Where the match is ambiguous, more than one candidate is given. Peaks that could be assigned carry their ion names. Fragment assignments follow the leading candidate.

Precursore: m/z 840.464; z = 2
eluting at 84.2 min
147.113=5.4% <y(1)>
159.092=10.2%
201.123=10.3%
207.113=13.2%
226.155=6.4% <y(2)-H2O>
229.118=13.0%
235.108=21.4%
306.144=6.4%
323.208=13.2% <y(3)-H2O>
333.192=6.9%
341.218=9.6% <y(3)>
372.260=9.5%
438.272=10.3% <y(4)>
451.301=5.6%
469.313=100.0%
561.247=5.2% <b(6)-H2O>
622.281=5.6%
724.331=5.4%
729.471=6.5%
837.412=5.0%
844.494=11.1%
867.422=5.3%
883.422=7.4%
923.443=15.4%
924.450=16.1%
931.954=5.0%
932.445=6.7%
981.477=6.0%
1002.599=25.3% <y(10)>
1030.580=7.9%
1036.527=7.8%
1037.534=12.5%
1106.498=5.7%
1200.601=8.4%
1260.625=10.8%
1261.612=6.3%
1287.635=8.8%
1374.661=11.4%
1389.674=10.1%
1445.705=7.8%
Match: TMFAGAVPVLPASPPPK, 90%
Formula: C79H126N18O20S; Monoisotopic mass: 1678.9116 Da; Bond coverage: 4 of 16; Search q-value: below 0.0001; Protein: Epidermal growth factor receptor substrate 15-like 1 (EPS15L1, A0A3Q1MMI6); Position in protein: 299-315; Protein's organism: Bos taurus; Order taken from the database: T1-V7, P8-S13
Likely co-fragmented peptide: YAASSYLSLTSSDWK [z=2] - b(2) 235.108, b(3) 306.144, y(2) 333.192, y(5) 622.281, y(8) 923.443, y(9) 1036.527

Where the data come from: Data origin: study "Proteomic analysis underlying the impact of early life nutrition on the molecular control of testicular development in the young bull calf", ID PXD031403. The material is from Bos taurus. Sample details: material: testes parenchyma. Enzyme: trypsin. Recorded with HCD fragmentation (instrument: Q Exactive).